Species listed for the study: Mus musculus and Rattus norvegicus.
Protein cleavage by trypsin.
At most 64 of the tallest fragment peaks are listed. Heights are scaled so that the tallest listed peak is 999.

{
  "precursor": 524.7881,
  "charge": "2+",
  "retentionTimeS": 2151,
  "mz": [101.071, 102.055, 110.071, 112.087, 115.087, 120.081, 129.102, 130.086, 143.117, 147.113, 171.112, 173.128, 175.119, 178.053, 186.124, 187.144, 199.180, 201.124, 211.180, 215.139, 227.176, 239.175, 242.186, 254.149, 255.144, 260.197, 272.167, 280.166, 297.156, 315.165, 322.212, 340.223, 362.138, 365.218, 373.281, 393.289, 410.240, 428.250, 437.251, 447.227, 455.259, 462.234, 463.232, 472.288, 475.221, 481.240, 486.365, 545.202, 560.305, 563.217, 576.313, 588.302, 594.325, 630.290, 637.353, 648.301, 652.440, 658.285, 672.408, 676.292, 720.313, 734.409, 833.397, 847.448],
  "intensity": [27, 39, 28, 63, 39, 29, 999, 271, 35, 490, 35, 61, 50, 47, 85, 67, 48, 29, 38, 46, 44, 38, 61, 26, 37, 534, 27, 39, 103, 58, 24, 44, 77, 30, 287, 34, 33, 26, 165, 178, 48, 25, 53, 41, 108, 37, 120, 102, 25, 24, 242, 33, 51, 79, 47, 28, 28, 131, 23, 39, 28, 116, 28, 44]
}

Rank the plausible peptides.
1. EGKPC[Trioxidation]IIIK, good, 90%

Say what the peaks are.
129.10: y1-H2O
260.20: y2
147.11: y1
373.28: y3
130.09: y1-NH3
658.29: b6-H2O
486.37: y4
734.41: y6
475.22: int. PC[Trioxidation]II
297.16: b3-H2O
545.20: b5-H2O
186.12: int. GK
362.14: int. PC[Trioxidation]I
242.19: y2-H2O
315.17: b3
199.18: int. II-CO
637.35: y5
227.18: int. II
102.06: a1
676.29: b6
588.30: int. PC[Trioxidation]III
648.30: a6
563.22: b5

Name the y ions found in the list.
y1, y2, y3, y4, y5 and y6.

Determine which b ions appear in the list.
b3, b5 and b6.

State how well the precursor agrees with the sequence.
The mass error is -1.7 ppm, as the calculated m/z is 524.7890.